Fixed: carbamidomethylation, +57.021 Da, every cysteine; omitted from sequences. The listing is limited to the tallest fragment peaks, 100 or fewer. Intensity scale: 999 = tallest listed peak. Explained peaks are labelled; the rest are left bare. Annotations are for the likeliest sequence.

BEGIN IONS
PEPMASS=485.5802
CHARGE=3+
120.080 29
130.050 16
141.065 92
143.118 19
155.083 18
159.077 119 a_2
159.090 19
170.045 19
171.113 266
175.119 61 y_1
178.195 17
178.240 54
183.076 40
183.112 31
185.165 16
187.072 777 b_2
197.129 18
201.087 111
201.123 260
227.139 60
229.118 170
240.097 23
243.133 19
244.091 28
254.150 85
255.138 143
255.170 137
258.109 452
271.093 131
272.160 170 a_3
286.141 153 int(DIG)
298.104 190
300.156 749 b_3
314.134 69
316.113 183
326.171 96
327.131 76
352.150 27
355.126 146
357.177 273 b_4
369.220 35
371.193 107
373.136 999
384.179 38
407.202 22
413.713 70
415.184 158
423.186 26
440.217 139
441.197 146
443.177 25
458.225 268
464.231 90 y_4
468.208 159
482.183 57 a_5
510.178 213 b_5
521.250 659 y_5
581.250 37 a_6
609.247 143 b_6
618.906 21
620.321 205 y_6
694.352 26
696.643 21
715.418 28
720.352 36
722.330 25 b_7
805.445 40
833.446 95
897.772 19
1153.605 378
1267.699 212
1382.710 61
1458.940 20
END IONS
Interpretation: ADIGEVLLVGGMTR, carrying an aluminium ion in place of three protons (+23.958 Da) at an undetermined site (confidence 0.90)
From protein: Heat shock 70 kDa protein cognate 5 (LOC113505692, A0A7E5WTY1); Species: Trichoplusia ni

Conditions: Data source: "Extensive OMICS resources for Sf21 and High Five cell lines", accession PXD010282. The study covers Spodoptera frugiperda and Trichoplusia ni. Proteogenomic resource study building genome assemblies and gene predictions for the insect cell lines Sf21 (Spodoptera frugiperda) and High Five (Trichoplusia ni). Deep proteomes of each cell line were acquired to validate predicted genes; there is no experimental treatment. Conditions of this sample: strain: High Five; material: cells; extract: tryptic peptides, high pH reversed-phase prefractionated; method: MaxQuant Andromeda peak list, HCD FTMS. Peptides were generated by digestion with trypsin. Peaks come from MaxQuant's processed lists, in which most multiply charged fragments are given as 1+.